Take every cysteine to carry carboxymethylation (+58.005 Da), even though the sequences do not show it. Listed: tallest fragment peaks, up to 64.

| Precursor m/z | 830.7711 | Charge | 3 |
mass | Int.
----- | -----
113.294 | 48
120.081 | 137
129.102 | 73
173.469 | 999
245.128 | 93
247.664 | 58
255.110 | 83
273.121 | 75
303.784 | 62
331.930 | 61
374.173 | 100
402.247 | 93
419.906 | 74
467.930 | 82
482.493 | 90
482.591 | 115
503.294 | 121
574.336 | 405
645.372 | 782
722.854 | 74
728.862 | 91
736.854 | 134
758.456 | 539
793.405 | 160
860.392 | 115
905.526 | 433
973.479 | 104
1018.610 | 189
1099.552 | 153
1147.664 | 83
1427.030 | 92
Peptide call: NGTLNIKQDDPFELFIAATNIR
Match probability: 0.90
PTMs: none
Formula: C111H176N30O35
Intensity explained: 63%
Bond coverage: 10 of 21
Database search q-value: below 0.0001
Protein: RNA cytidine acetyltransferase (NAT10, Q9H0A0)
Position in protein: 82-103
Species: Homo sapiens
Precursor neutral mass: 2489.291 Da
Order not fixed by the main ion series: N1-T3, L4-D10, P11-F12, N20-R22
Annotation: 120.081 imm F, 245.128 a3, 255.110 b3-18, 273.121 b3, 374.173 internal PFE, 402.247 y3, 503.294 y4, 574.336 y5, 645.372 y6, 736.854 b13^2+, 758.456 y7, 793.405 b14^2+, 905.526 y8, 1018.610 y9, 1099.552 b10, 1147.664 y10

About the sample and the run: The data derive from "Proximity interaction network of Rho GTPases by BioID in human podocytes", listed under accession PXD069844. Taxonomy: Homo sapiens. Sample details: material: immortalized podocytes, streptavidin pulldown; treatment: BioID bait Cdc42; genotype: wild type. Cleaved with trypsin. The instrument used was Orbitrap Fusion.